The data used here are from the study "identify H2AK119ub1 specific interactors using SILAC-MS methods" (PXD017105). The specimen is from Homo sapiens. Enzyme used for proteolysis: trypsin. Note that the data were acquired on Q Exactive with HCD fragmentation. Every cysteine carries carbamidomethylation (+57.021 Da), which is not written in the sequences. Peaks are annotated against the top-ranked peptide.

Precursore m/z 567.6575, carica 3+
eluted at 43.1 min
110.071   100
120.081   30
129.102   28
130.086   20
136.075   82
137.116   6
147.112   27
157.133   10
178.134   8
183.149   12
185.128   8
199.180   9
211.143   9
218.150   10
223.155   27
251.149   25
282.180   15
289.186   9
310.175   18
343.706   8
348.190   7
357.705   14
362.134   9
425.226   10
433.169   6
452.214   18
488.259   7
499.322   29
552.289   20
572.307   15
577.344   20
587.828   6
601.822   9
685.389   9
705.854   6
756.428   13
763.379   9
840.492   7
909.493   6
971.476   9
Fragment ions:
y1: 147.11
y2: 218.15
y3: 289.19
y5: 499.32
y9: 840.49
b2: 251.15
b5: 577.34
b6^2: 357.71
b8^2: 488.26
b10^2: 552.29
b11^2: 601.82
y1-18: 129.10
y1-17: 130.09
a2: 223.16
int. LA-28: 157.13
int. PL-28: 183.15
int. LA: 185.13
int. PL: 211.14
int. PLA: 282.18
Imm-H: 110.07
Imm-F: 120.08
Likeliest peptide: HLLVNHFNAGVPLAAK, 99%
Modified residues: none; Elemental formula: C79H125N23O19; Calculated mass: 1699.9522 Da; Error: -0.9 ppm; Intensity explained: 63%; Backbone bonds with an ion: 10 of 15; Source protein: Nuclear apoptosis-inducing factor 1 (NAIF1, Q69YI7); Residues whose order the peaks leave open: H1-L2, L3-N5, A9-G10, P12-L13